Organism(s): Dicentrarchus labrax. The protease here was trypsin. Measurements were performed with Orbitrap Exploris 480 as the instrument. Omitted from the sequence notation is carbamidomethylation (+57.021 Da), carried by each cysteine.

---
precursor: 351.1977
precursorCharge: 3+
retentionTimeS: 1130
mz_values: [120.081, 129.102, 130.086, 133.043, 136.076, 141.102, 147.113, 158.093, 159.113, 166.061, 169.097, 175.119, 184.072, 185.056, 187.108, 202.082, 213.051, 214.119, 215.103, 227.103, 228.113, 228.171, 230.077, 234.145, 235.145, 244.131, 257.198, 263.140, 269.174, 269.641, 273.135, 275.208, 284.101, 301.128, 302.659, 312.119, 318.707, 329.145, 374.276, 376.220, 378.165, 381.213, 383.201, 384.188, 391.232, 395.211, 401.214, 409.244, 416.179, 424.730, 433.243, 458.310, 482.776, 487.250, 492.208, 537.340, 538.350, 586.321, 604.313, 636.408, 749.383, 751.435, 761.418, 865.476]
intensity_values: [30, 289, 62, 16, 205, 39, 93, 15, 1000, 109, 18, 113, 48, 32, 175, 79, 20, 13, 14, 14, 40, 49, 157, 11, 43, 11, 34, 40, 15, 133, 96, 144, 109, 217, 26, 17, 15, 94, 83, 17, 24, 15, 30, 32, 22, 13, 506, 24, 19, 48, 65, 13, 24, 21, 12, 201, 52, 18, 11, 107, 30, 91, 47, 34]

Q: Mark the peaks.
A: y1 +K 147.11, y2 +K 275.21, y3 +V 374.28, y4 +Y 537.34, y4^2 269.17, y5 +V 636.41, y5^2 318.71, y6 +D 751.44, y6^2 376.22, y7 +N 865.48, y7^2 433.24, y8^2 +V 482.78, b2 +SV 187.11, b4 +ND 416.18, y1-H2O 129.10, y1-NH3 130.09, y2-H2O 257.20, y7-NH3^2 424.73, b2-H2O 169.10, a2 159.11, int ND-CO 202.08, int VN 214.12, int DV 215.10, int VK 228.17, int ND 230.08, int VY-CO 235.15, int VY 263.14, int VND 329.15, int DVY 378.17, int YVK 391.23, int NDVY 492.21, immonium Y 136.08

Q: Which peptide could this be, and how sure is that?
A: SVNDVYVKK, probability 0.99

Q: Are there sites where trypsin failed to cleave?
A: The sequence shows 1: after K8.

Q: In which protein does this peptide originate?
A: Serpin peptidase inhibitor, clade D (heparin cofactor), member 1 (serpind1, A0A8C4F9N2), residues 225 to 233.

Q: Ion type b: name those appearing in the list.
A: b2 and b4.

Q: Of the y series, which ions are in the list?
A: y1, y2, y3, y4, y5, y6, y7 and y8.